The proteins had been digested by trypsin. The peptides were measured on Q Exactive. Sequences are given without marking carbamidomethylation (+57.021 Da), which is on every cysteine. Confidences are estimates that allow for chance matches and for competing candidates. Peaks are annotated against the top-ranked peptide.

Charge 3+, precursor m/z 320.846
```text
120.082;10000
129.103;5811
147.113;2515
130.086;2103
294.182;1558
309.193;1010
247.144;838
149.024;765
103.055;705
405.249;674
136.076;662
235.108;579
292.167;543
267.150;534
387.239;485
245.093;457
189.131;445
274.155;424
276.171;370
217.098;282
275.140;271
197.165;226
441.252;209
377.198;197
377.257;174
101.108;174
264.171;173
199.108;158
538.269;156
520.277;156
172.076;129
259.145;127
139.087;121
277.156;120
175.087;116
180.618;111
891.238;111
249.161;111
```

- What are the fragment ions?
  120.082 immonium F | 129.103 y1-H2O | 147.113 y1 | 130.086 y1-NH3 | 294.182 y2 | 405.249 b3 | 136.076 immonium Y | 292.167 b2 | 387.239 b3-H2O | 274.155 b2-H2O | 276.171 y2-H2O | 275.140 b2-NH3 | 441.252 y3 | 377.257 a3 | 101.108 a1 | 264.171 a2 | 538.269 y4-H2O | 520.277 b4 | 277.156 y2-NH3

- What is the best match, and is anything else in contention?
  KYIDFFK
Match probability: 0.99

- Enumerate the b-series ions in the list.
  b2, b3 and b4.

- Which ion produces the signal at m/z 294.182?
  The ion y2 accounts for m/z 294.182: the last 2 residues (FK), charge 1+.